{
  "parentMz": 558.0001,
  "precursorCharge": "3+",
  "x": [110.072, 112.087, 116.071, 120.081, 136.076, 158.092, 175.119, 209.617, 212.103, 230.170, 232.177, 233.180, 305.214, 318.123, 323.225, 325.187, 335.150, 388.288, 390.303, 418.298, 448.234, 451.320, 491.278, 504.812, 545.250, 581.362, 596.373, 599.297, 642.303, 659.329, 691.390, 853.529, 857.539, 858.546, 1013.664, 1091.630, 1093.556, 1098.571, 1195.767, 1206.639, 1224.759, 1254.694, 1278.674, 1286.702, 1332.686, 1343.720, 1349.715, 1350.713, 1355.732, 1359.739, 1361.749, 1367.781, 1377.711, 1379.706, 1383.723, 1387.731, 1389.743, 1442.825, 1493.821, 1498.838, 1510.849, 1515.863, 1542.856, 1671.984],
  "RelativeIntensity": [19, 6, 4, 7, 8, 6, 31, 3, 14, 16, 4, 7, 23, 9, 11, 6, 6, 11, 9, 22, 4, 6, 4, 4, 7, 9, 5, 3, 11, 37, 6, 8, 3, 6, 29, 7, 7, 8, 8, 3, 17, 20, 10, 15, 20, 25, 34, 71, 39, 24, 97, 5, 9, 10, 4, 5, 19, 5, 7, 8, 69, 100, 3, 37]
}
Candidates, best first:
#1 (tmtpro)-IYK(tmtpro)PNIC(cam)R - near certain
PTMs: a TMTpro tag on the N-terminus, a TMTpro tag on K3 and carbamidomethylation on C7 | Formula: C63[13C]14H128N16[15N]4O18S | Error: -0.2 ppm | Share of listed intensity explained: 29% | Bonds covered: 6 of 7 | From protein: Alpha-2-macroglobulin (LOC103057914, A0A9F5J5F3) | Species: Python bivittatus | Precursor neutral mass: 1670.978 Da | Residues the ladder does not order: P4-N5
Peaks accounted for:
112.087 imm R-NH3
136.076 imm Y
158.092 y1-NH3
175.119 y1
305.214 whole tag
318.123 y2-NH3
325.187 internal PNI
335.150 y2
390.303 a1
418.298 b1
448.234 y3
545.250 y4-NH3
581.362 b2
642.303 y5-NH3
659.329 y5
1013.664 b3
1091.630 y6
1224.759 b5
1254.694 y7
1671.984 prec

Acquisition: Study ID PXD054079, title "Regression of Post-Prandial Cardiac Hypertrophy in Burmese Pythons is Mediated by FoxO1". Source species: Python bivittatus. Experimental condition: material: heart ventricle tissue; mixed: pooled feeding timepoints (TMT multiplex). The enzyme used for digestion was trypsin. Acquisition instrument: Q Exactive HF-X. Fragments with a clear isotope pattern were recalculated as singly charged ions.